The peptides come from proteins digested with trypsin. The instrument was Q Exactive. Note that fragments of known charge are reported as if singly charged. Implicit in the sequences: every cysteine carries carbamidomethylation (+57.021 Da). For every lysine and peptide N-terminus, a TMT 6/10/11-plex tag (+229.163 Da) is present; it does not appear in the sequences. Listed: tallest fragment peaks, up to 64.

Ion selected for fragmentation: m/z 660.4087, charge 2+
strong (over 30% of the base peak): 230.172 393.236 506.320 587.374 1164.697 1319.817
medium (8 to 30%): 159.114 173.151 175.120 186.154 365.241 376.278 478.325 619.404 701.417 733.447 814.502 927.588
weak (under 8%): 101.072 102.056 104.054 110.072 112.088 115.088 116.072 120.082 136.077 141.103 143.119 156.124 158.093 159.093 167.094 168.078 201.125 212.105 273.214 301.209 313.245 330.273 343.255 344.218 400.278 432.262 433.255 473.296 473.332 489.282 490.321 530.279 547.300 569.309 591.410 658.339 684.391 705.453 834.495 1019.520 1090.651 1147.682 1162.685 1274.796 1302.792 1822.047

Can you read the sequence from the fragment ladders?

Precursor: m/z 660.4087; charge: 2+; neutral mass: 1318.803 Da.

y series read C-terminus first; origin at water plus a proton (19.018):
y1 376.278: +357.260 = K(+229.16)
y2 490.321: +114.043 = N
y3 587.374: +97.053 = P
y4 701.417: +114.043 = N
y5 814.502: +113.085 = L/I
y6 927.588: +113.086 = L/I
Going from the last y ion to the whole peptide (MH+): 392.22 = Y with the terminal +229.16

b ladder as read from the N-terminus, with a proton (1.007) as the base:
b1 393.236: +392.229 = Y with the terminal +229.16
b2 506.320: +113.084 = L/I
b3 619.404: +113.084 = L/I
b4 733.447: +114.043 = N
Remaining mass between the last b ion and MH+ - H2O: 568.35 = an unresolved gap

The match is YLINPNK (calculated mass 1318.801 Da). The steps do not tell L from I, so the letters chosen there are not shown by the ladders.

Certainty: 99%
Peak identities:
230.172	tag ion
1319.817	prec
587.374	y3
506.320	b2
393.236	b1
376.278	y1
733.447	b4
701.417	y4
619.404	b3
365.241	a1
814.502	y5
927.588	y6
478.325	a2
136.077	Imm-Y
490.321	y2
591.410	a3
684.391	y4-NH3
705.453	a4
212.105	int. NP
473.296	y2-NH3